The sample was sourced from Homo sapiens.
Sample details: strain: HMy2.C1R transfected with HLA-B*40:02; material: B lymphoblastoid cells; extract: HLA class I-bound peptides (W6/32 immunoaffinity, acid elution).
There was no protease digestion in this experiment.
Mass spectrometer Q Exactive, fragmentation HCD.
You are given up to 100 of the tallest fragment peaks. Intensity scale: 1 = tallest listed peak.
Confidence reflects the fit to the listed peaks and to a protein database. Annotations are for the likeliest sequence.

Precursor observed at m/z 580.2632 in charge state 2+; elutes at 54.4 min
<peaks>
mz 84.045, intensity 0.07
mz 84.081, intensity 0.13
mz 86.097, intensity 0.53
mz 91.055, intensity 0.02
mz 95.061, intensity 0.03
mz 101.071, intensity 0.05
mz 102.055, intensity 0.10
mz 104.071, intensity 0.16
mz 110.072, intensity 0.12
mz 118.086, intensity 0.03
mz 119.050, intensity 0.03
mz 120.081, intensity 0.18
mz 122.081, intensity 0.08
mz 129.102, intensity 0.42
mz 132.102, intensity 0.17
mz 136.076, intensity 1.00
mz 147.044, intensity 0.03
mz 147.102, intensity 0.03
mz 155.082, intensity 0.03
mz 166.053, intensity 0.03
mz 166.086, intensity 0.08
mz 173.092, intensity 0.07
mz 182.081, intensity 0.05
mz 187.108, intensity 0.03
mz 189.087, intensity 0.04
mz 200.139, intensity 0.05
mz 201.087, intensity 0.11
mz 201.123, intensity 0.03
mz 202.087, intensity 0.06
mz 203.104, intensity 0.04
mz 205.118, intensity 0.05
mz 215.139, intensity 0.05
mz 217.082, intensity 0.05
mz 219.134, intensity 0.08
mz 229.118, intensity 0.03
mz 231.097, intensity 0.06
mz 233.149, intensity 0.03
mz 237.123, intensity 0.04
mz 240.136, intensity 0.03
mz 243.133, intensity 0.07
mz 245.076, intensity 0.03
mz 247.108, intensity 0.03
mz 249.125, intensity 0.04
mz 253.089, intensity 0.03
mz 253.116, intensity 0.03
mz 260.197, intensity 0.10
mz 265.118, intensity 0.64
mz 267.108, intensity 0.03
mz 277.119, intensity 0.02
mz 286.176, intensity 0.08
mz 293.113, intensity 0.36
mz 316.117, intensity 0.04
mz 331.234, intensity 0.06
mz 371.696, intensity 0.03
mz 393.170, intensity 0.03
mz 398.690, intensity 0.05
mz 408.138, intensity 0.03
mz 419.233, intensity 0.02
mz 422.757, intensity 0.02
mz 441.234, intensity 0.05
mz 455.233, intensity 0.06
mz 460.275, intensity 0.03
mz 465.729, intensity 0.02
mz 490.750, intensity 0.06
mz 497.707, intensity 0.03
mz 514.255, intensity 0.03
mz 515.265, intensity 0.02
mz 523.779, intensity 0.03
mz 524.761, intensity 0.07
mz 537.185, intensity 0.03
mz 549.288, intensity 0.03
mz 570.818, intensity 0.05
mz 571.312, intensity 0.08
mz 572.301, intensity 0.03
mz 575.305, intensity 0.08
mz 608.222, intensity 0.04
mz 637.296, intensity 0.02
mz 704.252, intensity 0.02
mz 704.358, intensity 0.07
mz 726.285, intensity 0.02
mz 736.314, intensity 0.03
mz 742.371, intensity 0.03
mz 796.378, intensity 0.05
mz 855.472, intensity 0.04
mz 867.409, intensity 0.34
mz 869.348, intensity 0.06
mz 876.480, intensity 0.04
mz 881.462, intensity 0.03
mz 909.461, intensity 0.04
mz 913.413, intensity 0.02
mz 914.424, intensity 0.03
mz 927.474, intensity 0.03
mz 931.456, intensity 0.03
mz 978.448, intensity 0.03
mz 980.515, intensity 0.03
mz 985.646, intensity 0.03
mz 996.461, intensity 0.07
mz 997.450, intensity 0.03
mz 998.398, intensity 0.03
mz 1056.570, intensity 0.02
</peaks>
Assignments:
y_1 +L	132.10
y_2 +K	260.20
y_3 +A	331.23
y_4 +E	460.28
y_5 +D	575.31
y_7 +YE	867.41
y_8 +E	996.46
b_2 +YE	293.11
y_8-H2O	978.45
a_2	265.12
int. EA-CO	173.09
int. AK	200.14
int. EA	201.09
int. ED-CO	217.08
int. ED	245.08
int. DEA	316.12
int. YED	408.14
int. EYED	537.19
Imm-E-H2O	84.05
Imm-K-NH3	84.08
Imm-L/I	86.10
Imm-E	102.06
Imm-Y	136.08
Candidate: YEYEDEAKL
How sure: confident
Other possibilities: n/a
Molecular formula: C52H74N10O20 | Precursor mass error: +3.2 ppm | Matched intensity: 52% | Backbone bonds with an ion: 7 of 8 | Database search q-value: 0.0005 | Protein match: Ubiquitin carboxyl-terminal hydrolase 13 (USP13, Q92995) | Protein positions: 131-139 | Measured neutral mass: 1158.512 Da | Order not shown by the fragments: Y3-E4